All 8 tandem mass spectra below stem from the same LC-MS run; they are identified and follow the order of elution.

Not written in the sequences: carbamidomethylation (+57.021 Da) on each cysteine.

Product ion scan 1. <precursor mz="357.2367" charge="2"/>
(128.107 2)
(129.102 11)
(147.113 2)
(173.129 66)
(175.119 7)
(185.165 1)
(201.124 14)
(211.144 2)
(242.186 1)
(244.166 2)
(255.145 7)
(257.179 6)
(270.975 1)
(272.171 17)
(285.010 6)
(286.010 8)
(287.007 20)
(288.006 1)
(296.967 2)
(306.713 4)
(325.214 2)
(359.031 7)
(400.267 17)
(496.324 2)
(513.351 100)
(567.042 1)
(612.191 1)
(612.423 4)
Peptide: TVLKPR (98%)
Ions assigned: y1 175.119, y2 272.171, y3 400.267, y4 513.351, y4^2+ 257.179, y5 612.423, y5^2+ 306.713, b2 201.124, y2-17 255.145, y4-17 496.324, a2 173.129, LK internal 242.186

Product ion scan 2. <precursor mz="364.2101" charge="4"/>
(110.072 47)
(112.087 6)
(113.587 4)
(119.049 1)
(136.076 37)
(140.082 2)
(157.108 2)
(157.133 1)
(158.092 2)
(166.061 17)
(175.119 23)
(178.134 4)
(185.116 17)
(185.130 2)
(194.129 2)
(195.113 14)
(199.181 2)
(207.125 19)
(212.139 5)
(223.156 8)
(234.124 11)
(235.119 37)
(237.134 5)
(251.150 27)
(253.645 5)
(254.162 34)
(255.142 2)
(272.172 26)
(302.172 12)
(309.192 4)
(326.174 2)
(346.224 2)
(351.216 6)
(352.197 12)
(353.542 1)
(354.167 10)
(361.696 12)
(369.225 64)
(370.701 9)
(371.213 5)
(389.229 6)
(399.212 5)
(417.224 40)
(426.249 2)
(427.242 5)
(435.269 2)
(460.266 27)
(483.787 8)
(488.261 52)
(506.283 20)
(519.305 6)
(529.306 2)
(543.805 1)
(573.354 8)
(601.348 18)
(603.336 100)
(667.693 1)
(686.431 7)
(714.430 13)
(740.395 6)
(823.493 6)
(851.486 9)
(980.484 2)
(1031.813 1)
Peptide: RPYALLHPHPPR (99%)
Ions assigned: y1 175.119, y2 272.172, y3 369.225, y3^2+ 185.116, y4 506.283, y4^2+ 253.645, y5 603.336, y5^2+ 302.172, y6 740.395, y6^2+ 370.701, y7^2+ 427.242, y8^2+ 483.787, y9^2+ 519.305, b2 254.162, b3 417.224, b4 488.261, b5 601.348, b6 714.430, b7 851.486, b7^2+ 426.249, y1-18 157.108, y1-17 158.092, y2-17 255.142, y3-18 351.216, y3-17 352.197, b2-17 237.134, b3-18 399.212, a3 389.229, a4 460.266, a5 573.354, a6 686.431, a7 823.493, AL-28 internal 157.133, AL internal 185.130, PP internal 195.113, HP-28 internal 207.125, LH-28 internal 223.156, HP internal 235.119, LH internal 251.150, ALLH internal 435.269, Imm-H 110.072, Imm-R-17 112.087, Imm-Y 136.076

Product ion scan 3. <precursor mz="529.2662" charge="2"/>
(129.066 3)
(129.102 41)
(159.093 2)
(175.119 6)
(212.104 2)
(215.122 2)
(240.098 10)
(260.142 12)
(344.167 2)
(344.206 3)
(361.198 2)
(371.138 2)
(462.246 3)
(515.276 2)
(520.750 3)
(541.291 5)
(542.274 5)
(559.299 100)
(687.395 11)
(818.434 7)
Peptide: (-17.03)-QQMKPTWR (99%)
Ions assigned: y1 175.119, y2 361.198, y3 462.246, y4 559.299, y5 687.395, y6 818.434, b2 240.098, b3 371.138, y4-18 541.291, y4-17 542.274, a2 212.104, precursor-17^2+ 520.750, MK internal 260.142, Imm-W 159.093

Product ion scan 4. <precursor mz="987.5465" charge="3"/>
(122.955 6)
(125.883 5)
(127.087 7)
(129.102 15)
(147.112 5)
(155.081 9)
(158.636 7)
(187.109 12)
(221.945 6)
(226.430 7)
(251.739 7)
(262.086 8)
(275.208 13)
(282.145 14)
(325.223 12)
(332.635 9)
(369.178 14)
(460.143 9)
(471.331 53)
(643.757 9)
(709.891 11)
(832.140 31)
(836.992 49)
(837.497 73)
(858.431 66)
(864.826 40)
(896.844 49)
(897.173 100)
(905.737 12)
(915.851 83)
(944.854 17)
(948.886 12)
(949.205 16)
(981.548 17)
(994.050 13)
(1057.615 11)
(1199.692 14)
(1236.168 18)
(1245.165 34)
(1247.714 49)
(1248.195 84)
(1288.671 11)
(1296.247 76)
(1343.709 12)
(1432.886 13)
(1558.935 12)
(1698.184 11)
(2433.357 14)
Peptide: DVGPPPPVSKPSEPRPSPEPQISIPVKK selected as M+1 (85%)
Ions assigned: y1 147.112, y2 275.208, y4 471.331, y15^2+ 836.992, y19^2+ 1057.615, y23^2+ 1247.714, y24^2+ 1296.247, y25^3+ 896.844, y26^3+ 915.851, b4 369.178, b24^2+ 1245.165, y1-18 129.102, b24-18^2+ 1236.168, a2 187.109, precursor-17^3+ 981.548, PSP internal 282.145, PVK internal 325.223, y15^2+ isotope 837.497, y25^3+ isotope 897.173

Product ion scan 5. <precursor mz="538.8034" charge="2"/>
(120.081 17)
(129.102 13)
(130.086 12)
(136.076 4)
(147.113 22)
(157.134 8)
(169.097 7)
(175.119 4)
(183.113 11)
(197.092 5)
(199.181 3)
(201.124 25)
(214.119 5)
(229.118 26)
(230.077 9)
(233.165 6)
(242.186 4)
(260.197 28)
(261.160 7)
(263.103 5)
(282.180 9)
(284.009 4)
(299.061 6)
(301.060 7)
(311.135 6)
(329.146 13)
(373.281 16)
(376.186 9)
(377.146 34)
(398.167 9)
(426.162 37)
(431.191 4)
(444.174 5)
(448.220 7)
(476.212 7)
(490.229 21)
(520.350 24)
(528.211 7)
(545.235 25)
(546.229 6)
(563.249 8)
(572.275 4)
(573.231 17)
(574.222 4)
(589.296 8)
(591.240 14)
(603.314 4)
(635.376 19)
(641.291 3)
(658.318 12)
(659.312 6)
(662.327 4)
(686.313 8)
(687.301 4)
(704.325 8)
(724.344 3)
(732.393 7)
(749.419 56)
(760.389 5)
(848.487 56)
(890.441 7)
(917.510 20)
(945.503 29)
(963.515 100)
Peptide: (+42.01)-VSVNDFIIK (99%)
Ions assigned: y1 147.113, y2 260.197, y3 373.281, y4 520.350, y5 635.376, y6 749.419, y7 848.487, b2 229.118, b6 704.325, y1-18 129.102, y1-17 130.086, y2-18 242.186, y6-17 732.393, y8-18 917.510, b6-18 686.313, b6-17 687.301, a2 201.124, VND internal 329.146, DFI internal 376.186, NDF internal 377.146, VNDF internal 476.212, NDFI internal 490.229, Imm-F 120.081

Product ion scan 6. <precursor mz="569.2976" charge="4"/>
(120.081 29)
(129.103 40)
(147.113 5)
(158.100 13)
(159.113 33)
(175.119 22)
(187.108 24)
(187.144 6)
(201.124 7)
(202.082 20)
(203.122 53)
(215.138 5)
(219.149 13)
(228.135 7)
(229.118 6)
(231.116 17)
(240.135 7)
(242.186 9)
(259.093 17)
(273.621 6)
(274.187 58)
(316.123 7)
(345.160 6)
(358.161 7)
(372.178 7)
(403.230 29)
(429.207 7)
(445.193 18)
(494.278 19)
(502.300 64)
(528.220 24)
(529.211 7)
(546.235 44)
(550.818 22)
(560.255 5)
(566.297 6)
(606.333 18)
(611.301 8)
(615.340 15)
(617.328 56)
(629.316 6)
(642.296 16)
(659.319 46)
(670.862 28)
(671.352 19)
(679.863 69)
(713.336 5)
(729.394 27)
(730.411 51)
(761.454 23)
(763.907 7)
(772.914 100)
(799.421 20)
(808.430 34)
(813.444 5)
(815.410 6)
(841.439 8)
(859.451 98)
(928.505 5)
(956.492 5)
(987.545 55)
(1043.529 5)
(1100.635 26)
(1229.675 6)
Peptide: MVNSNLASVEELKEIDVEVR (99%)
Ions assigned: y1 175.119, y2 274.187, y3 403.230, y4 502.300, y5 617.328, y6 730.411, y7 859.451, y8 987.545, y8^2+ 494.278, y9 1100.635, y9^2+ 550.818, y10 1229.675, y10^2+ 615.340, y11^2+ 679.863, y12^2+ 729.394, y13^2+ 772.914, y14^2+ 808.430, b2 231.116, b3 345.160, b5 546.235, b6 659.319, y7-18 841.439, y10-18^2+ 606.333, y11-18^2+ 670.862, y11-17^2+ 671.352, y13-18^2+ 763.907, y14-18^2+ 799.421, b5-18 528.220, b5-17 529.211, b6-17 642.296, b7-17 713.336, a2 203.122, SV-28 internal 159.113, SV internal 187.108, VE-28 internal 201.124, NS internal 202.082, NL internal 228.135, VE internal 229.118, LK internal 242.186, EE internal 259.093, NSN internal 316.123, VEE internal 358.161, EEL internal 372.178, NSNL internal 429.207, SVEE internal 445.193

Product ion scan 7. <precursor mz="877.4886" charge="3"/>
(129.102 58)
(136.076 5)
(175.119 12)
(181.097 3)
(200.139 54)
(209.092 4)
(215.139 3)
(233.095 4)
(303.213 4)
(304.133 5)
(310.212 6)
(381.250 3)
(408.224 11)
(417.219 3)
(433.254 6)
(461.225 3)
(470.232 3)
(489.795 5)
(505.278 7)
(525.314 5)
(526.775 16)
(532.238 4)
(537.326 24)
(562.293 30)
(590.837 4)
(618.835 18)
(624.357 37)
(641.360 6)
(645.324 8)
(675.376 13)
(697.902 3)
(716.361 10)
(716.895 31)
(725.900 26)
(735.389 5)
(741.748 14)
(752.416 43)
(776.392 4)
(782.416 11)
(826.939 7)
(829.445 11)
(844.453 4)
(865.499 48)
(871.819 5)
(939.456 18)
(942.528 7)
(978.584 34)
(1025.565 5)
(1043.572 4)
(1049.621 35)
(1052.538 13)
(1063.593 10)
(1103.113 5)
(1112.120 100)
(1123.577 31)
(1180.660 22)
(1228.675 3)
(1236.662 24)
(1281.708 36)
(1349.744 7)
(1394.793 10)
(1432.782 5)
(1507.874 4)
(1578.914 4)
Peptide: (-17.03)-QPAKPPSSYIALITMAILQSPHKR (99%)
Ions assigned: y1 175.119, y2 303.213, y4 537.326, y5 624.357, y6 752.416, y7 865.499, y7^2+ 433.254, y8 978.584, y8^2+ 489.795, y9 1049.621, y9^2+ 525.314, y10 1180.660, y10^2+ 590.837, y11 1281.708, y11^2+ 641.360, y12 1394.793, y12^2+ 697.902, y13 1507.874, y14 1578.914, y19^2+ 1063.593, y20^2+ 1112.120, b2 209.092, b4 408.224, b5 505.278, b8 776.392, b9 939.456, b9^2+ 470.232, b10 1052.538, b10^2+ 526.775, b11 1123.577, b11^2+ 562.293, b12 1236.662, b12^2+ 618.835, b13 1349.744, b13^2+ 675.376, b14^2+ 725.900, b16^2+ 826.939, b23^2+ 1228.675, y6-17 735.389, y20-18^2+ 1103.113, b9-18^2+ 461.225, b14-18 1432.782, b14-18^2+ 716.895, b15-18^2+ 782.416, a2 181.097, precursor-17^3+ 871.819, AK internal 200.139, IT internal 215.139, TM internal 233.095, TMA internal 304.133, ITMA internal 417.219, PPSSY internal 532.238, PPSSYI internal 645.324, Imm-Y 136.076

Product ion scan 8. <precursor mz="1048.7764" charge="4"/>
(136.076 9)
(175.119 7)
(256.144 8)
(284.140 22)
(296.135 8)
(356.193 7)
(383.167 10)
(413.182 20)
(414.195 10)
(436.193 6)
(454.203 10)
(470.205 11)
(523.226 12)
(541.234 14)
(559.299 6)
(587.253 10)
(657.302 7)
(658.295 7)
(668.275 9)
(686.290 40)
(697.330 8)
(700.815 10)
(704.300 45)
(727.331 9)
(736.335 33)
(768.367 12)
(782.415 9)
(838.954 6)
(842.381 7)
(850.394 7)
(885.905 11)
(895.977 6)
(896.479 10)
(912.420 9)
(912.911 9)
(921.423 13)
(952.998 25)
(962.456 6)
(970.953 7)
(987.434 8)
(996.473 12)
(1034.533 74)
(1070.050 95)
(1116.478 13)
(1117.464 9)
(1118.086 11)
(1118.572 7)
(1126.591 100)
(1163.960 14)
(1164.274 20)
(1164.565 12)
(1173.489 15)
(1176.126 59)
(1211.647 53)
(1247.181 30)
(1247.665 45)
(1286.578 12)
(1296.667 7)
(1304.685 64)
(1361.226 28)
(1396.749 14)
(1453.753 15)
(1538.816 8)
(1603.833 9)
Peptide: ASHSASYPWEGLNALDAAVLAYNNLSVFRQQMKPTWR (99%)
Ions assigned: y1 175.119, y4 559.299, y12^2+ 782.415, y13^2+ 838.954, y14^2+ 895.977, y15^2+ 952.998, y16^2+ 1034.533, y17^2+ 1070.050, y18^2+ 1126.591, y19^2+ 1176.126, y20^2+ 1211.647, y21^2+ 1247.181, y22^2+ 1304.685, y23^2+ 1361.226, y24^2+ 1396.749, y25^2+ 1453.753, y27^2+ 1538.816, b3 296.135, b4 383.167, b5 454.203, b6 541.234, b7 704.300, b9 987.434, b10 1116.478, b11 1173.489, b11^2+ 587.253, b12 1286.578, b13^2+ 700.815, b14^2+ 736.335, b16^2+ 850.394, b17^2+ 885.905, b18^2+ 921.423, b19^2+ 970.953, y18-17^2+ 1118.086, b5-18 436.193, b6-18 523.226, b7-18 686.290, b14-18^2+ 727.331, b18-18^2+ 912.420, b18-17^2+ 912.911, b19-17^2+ 962.456, PW-28 internal 256.144, PW internal 284.140, GLNA internal 356.193, PWE internal 413.182, EGLN internal 414.195, PWEG internal 470.205, PWEGLN internal 697.330, Imm-Y 136.076, y14^2+ isotope 896.479

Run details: Sample species: Homo sapiens. Proteolytic enzyme: trypsin. Dissociation method: HCD.